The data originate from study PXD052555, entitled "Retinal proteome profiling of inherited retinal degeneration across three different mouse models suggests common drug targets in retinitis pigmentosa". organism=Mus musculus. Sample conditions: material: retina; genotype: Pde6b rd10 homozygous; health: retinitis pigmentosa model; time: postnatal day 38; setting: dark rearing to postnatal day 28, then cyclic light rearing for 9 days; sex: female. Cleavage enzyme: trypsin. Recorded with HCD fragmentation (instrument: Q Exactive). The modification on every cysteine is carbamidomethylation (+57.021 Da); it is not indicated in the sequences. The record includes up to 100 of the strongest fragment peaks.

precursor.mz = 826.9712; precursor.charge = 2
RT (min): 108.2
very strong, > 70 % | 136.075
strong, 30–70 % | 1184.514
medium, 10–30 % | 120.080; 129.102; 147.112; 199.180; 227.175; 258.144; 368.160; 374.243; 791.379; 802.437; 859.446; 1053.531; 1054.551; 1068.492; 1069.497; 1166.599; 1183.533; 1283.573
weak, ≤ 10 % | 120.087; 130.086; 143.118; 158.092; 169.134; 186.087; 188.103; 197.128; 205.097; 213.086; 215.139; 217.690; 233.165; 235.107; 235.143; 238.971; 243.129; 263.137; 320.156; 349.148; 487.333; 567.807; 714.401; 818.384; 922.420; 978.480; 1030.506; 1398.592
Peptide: LLFILGHGPLTSEQK
Match probability: 0.99
PTMs: none
Formula: C77H125N19O21
Precursor error: -1.1 ppm
Matched intensity: 33%
Species: Mus musculus
Order not fixed by the main ion series: G6-H7, P9-Q14
Explained peaks:
Imm-F 120.080
b3 374.243
y10 1053.531
y8 859.446
b2 227.175
y1 147.112
y1-H2O 129.102
y11 1166.599
a2 199.180
y2-NH3 258.144
y7 802.437
b4 487.333
y1-NH3 130.086